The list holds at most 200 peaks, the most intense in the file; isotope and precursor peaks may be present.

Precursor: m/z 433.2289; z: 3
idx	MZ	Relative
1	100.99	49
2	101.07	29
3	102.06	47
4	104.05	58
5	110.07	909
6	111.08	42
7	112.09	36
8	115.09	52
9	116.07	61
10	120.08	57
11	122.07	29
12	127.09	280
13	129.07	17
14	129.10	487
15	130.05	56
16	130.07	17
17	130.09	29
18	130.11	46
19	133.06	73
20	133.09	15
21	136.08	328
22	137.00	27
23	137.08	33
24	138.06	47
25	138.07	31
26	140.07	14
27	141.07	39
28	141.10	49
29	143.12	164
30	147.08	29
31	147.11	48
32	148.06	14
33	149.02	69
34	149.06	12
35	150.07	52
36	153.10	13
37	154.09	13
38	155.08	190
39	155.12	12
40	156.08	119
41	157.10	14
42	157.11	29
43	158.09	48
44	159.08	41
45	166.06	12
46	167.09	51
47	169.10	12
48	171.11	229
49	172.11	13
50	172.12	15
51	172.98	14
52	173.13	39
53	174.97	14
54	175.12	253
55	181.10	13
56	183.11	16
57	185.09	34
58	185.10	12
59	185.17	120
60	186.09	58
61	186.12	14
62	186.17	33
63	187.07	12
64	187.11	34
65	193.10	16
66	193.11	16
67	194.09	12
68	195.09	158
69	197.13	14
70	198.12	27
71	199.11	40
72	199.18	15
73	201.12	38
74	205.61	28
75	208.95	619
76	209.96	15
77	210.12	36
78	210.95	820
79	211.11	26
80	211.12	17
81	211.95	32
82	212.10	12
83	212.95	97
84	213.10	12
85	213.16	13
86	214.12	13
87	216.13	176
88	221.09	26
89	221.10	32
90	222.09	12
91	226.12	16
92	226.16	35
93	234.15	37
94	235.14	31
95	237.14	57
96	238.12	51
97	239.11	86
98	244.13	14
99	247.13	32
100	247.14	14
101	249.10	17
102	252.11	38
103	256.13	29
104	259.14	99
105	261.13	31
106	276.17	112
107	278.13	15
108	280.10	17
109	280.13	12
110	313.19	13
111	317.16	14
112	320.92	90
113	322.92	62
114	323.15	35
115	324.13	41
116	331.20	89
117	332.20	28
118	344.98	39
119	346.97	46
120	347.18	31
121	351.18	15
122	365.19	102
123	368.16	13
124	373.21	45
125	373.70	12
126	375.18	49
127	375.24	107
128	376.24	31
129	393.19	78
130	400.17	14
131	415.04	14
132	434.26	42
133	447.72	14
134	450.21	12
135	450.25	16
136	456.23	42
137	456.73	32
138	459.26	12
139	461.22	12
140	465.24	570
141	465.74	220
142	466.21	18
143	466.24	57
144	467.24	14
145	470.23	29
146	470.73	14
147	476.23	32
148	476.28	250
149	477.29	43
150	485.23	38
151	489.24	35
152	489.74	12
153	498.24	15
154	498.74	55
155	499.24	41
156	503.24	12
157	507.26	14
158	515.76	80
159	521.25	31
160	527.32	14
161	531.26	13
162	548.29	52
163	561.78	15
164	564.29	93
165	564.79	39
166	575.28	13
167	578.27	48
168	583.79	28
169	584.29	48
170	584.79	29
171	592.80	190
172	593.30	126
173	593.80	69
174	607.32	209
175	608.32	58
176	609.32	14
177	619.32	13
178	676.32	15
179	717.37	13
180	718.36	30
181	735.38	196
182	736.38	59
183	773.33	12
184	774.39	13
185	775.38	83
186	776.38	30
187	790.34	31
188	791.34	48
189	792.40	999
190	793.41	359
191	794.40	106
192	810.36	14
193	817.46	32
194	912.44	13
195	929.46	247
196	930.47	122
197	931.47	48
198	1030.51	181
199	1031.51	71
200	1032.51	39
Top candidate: IGPTHGQMTVTR
Probability correct: 0.99
Modified residues: none | Formula: C54H92N18O17S | Mass error: +3.1 ppm | Bonds covered: 11 of 11 | Protein's organism: Homo sapiens | Observed mass: 1296.665 Da | Order not shown by the fragments: none
Peaks accounted for: 175.12 (y1+ +R), 276.17 (y2+ +T), 375.24 (y3+ +V), 476.28 (y4+ +T), 607.32 (y5+ +M), 735.38 (y6+ +Q), 792.40 (y7+ +G), 929.46 (y8+ +H), 465.24 (y8++), 1030.51 (y9+ +T), 515.76 (y9++), 564.29 (y10++ +P), 592.80 (y11++ +G), 171.11 (b2+ +IG), 157.11 (y1-H2O+), 158.09 (y1-NH3+), 259.14 (y2-NH3+), 459.26 (y4-NH3+), 717.37 (y6-H2O+), 718.36 (y6-NH3+), 774.39 (y7-H2O+), 775.38 (y7-NH3+), 912.44 (y8-NH3+), 456.23 (y8-H2O++), 583.79 (y11-H2O++), 153.10 (b2-H2O+), 143.12 (a2+), 127.09 (internal GP-CO), 155.08 (internal GP), 167.09 (internal HG-CO), 173.13 (internal TV-CO), 181.10 (internal PT-H2O), 183.11 (internal TV-H2O), 186.09 (internal GQ), 195.09 (internal HG), 199.11 (internal PT), 201.12 (internal TV), 211.12 (internal TH-CO), 221.10 (internal TH-H2O), 238.12 (internal GPT-H2O), 239.11 (internal TH), 256.13 (internal GPT), 323.15 (internal HGQ), 393.19 (internal GPTH), 521.25 (internal PTHGQ), 101.07 (Imm-Q), 104.05 (Imm-M), 110.07 (Imm-H), 112.09 (Imm-R-NH3), 111.08 (Imm-H isotope), 172.12 (b2+ isotope), 376.24 (y3+ isotope), 456.73 (y8-H2O++ isotope), 465.74 (y8++ isotope), 466.24 (y8++ 2nd isotope), 477.29 (y4+ isotope), 564.79 (y10++ isotope), 593.30 (y11++ isotope), 593.80 (y11++ 2nd isotope), 608.32 (y5+ isotope), 736.38 (y6+ isotope), 776.38 (y7-NH3+ isotope), 793.41 (y7+ isotope), 794.40 (y7+ 2nd isotope), 930.47 (y8+ isotope), 931.47 (y8+ 2nd isotope), 1031.51 (y9+ isotope), 1032.51 (y9+ 2nd isotope)

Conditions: Derived from Homo sapiens. Experimental condition: strain: EBV-transformed B-lymphoblastoid cell line; material: cells; medium: RPMI with 10% fetal calf serum; extract: HLA-DQ bound peptides, anti-DQ affinity purification and acid elution; method: nano-LC C18, Q Exactive data-dependent acquisition, positive mode. Which fragmentation method? HCD.